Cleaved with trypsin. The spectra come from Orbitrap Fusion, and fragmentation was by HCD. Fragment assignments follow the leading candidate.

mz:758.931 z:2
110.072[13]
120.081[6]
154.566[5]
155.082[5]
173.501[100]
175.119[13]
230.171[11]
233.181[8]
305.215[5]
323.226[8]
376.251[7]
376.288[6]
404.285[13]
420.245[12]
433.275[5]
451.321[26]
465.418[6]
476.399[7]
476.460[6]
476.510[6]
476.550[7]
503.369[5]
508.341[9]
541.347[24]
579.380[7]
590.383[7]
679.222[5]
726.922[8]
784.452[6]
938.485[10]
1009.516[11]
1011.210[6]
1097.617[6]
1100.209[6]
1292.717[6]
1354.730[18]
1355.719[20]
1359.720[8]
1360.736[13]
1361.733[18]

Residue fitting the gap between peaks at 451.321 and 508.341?
The spacing of 57.020 matches glycine (G), whose residue mass is 57.021.

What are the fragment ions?
y1 (451.321), b1 (420.245), b6 (1009.516), b5 (938.485), y2 (508.341), y3 (579.380), y7 (1097.617), F immonium (120.081), whole tag (305.215)

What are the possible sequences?
[TMTpro]-DFEELAGK[TMTpro] (prob. 0.95)

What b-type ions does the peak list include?
b1, b5 and b6.